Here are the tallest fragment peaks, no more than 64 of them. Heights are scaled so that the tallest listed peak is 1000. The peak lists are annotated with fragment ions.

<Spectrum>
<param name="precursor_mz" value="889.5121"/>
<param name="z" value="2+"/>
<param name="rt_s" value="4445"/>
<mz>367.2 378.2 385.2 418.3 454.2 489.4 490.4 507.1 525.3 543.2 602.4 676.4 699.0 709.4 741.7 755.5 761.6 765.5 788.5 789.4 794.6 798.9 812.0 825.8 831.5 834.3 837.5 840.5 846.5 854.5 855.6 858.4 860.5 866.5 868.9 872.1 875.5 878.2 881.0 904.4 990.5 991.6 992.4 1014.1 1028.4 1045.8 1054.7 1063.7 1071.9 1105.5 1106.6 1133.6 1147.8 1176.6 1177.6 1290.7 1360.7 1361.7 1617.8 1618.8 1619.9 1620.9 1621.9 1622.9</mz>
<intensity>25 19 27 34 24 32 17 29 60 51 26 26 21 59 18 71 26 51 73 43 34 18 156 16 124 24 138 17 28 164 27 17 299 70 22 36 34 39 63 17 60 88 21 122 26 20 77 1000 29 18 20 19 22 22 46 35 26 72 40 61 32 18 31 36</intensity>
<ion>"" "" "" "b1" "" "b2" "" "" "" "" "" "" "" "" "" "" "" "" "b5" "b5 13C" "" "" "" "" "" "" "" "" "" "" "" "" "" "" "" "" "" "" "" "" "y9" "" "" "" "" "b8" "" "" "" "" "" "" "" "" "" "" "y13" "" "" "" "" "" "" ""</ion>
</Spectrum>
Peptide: [+304.2071]-LALADGVTMQVTVR (confidence 90%)
Modified residues: a TMTpro tag on the N-terminus; Elemental formula: C71[13C]7H137N19[15N]2O23S; Calculated monoisotopic mass: 1777.0092 Da; Precursor error: +0.2 ppm; Explained intensity: 7%; Bonds covered: 4 of 13; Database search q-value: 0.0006; Protein: Coatomer subunit gamma-2 (COPG2, Q9UBF2); Protein positions: 843-856; Neutral mass: 1777.010 Da; Residues whose order the peaks leave open: L3-D5, G6-T8, M9-R14

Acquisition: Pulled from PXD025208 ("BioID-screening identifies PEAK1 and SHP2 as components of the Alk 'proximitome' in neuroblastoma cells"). This sample is of Homo sapiens origin. Recorded for this sample: strain: neuroblastoma cell line expressing inducible ALK-BirA*; material: cells; extract: streptavidin pull-down of biotinylated proteins. Cleavage enzyme: trypsin. Instrument: Orbitrap Fusion Lumos (fragmentation by CID). The fragment scans are low resolution (about ±0.5 m/z).